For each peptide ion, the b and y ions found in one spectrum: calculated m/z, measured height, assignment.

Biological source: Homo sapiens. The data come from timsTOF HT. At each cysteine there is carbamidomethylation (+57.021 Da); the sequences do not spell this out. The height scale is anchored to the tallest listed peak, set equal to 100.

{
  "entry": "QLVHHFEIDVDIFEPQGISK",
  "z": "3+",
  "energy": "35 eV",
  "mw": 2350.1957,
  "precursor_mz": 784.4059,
  "peaks": {"234.145": [18, "y2"],"341.218": [11, "b3"],"404.250": [8, "y4"],"446.227": [29, "b7^2"],"478.277": [18, "b4"],"502.769": [21, "b8^2"],"509.782": [31, "y9^2"],"532.309": [13, "y5"],"560.283": [13, "b9^2"],"609.817": [23, "b10^2"],"615.336": [19, "b5"],"629.362": [100, "y6"],"667.330": [18, "b11^2"],"674.343": [26, "y12^2"],"723.872": [19, "b12^2"],"758.404": [8, "y7"],"762.405": [13, "b6"],"797.407": [17, "b13^2"],"861.928": [25, "b14^2"],"891.447": [16, "b7"],"905.473": [33, "y8"],"937.470": [20, "y16^2"],"974.484": [26, "b16^2"],"1004.531": [19, "b8"],"1018.557": [19, "y9"],"1055.534": [12, "y18^2"],"1119.558": [13, "b9"],"1133.584": [9, "y10"],"1218.627": [7, "b10"],"1232.652": [17, "y11"],"1333.654": [14, "b11"],"1347.679": [14, "y12"]}
}

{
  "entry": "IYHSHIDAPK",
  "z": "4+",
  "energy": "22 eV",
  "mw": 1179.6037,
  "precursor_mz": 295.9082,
  "peaks": {"244.166": [48, "y2"],"315.203": [100, "y3"],"414.214": [46, "b3"],"430.230": [60, "y4"],"501.246": [67, "b4"],"638.305": [46, "b5"],"680.373": [38, "y6"],"767.405": [58, "y7"]}
}

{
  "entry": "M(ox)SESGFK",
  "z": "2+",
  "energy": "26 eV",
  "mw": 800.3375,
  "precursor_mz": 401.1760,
  "peaks": {"235.075": [12, "b2"],"294.181": [25, "y2"],"351.203": [19, "y3"],"364.117": [33, "b3"],"438.235": [100, "y4"],"508.171": [14, "b5"],"567.277": [55, "y5"],"654.309": [92, "y6"]}
}

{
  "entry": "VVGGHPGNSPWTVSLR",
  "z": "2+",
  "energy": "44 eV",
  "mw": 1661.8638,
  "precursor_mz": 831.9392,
  "peaks": {"375.235": [100, "y3"],"450.246": [81, "b5"],"604.320": [43, "b7"],"718.363": [48, "b8"],"805.395": [71, "b9"],"858.483": [40, "y7"],"1059.558": [39, "y9"],"1116.580": [43, "y10"],"1213.632": [56, "y11"],"1464.734": [57, "y14"]}
}